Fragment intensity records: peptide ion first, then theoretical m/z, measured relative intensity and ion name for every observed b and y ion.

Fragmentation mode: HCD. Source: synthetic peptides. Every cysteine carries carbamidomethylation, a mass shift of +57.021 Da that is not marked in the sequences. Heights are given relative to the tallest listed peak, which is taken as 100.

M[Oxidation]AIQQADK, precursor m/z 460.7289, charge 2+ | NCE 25
147.113: 7 "y1"
219.080: 9 "b2"
262.140: 6 "y2"
332.164: 8 "b3"
461.235: 100 "y4"
589.294: 9 "y5"
702.378: 15 "y6"

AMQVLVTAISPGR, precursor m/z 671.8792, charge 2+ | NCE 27
175.119: 15 "y1"
329.193: 40 "y3"
331.143: 50 "b3"
416.225: 21 "y4"
430.212: 17 "b4"
529.309: 20 "y5"
543.296: 14 "b5"
600.346: 47 "y6"
701.394: 100 "y7"
800.462: 72 "y8"
913.547: 78 "y9"
1012.615: 41 "y10"

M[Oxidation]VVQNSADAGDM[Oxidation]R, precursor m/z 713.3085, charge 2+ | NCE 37
175.119: 17 "y1"
247.111: 100 "b2"
322.154: 62 "y2"
346.180: 79 "b3"
494.203: 8 "y4"
565.240: 35 "y5"
680.267: 15 "y6"
751.304: 12 "y7"
838.336: 18 "y8"
952.379: 23 "y9"
1080.438: 14 "y10"
1179.506: 9 "y11"

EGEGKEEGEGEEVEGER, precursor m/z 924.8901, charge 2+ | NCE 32
175.119: 35 "y1"
187.071: 14 "b2"
304.162: 2 "y2"
316.114: 10 "b3"
361.183: 62 "y3"
373.135: 12 "b4"
490.226: 38 "y4"
501.230: 22 "b5"
589.294: 29 "y5"
630.273: 37 "b6"
718.337: 31 "y6"
738.826: 38 "y13++"
759.316: 34 "b7"
767.337: 88 "y14++"
816.337: 8 "b8"
831.858: 19 "y15++"
847.379: 14 "y7"
860.369: 49 "y16++"
904.401: 82 "y8"
945.380: 19 "b9"
1002.401: 2 "b10"
1033.443: 19 "y9"
1090.465: 100 "y10"
1131.444: 8 "b11"
1219.507: 76 "y11"
1260.486: 7 "b12"
1348.550: 65 "y12"
1359.555: 6 "b13"
1476.645: 7 "y13"
1488.597: 9 "b14"